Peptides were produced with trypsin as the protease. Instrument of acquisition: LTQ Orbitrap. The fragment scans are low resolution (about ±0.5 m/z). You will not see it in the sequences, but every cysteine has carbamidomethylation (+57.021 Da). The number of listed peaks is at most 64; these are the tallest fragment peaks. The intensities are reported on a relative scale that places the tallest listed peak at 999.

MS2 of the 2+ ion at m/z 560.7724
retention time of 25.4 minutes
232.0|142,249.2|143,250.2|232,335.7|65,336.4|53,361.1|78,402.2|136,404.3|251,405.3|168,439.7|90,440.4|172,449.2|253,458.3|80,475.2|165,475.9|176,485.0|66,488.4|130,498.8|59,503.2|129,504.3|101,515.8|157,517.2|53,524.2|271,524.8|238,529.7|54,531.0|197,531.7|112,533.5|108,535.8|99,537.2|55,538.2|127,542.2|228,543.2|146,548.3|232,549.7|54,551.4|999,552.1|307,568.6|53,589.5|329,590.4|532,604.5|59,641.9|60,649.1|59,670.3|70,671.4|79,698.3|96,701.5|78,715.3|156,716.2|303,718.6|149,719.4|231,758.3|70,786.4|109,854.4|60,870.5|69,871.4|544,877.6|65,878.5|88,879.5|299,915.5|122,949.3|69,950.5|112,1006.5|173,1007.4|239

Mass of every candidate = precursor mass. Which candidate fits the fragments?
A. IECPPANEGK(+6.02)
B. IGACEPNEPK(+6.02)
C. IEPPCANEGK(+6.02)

Option B, IGACEPNEPK(+6.02).

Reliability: secure, 99%
Peak identities: y2 = 250.2; b4 = 402.2; y7(2+) = 440.4; y8(2+) = 475.9; parent-H2O(2+) = 551.4; y5 = 590.4; y6-H2O = 701.5; y6 = 719.4; b8-NH3 = 854.4; b8 = 871.4; y7 = 879.5; y8 = 950.5; y9 = 1007.4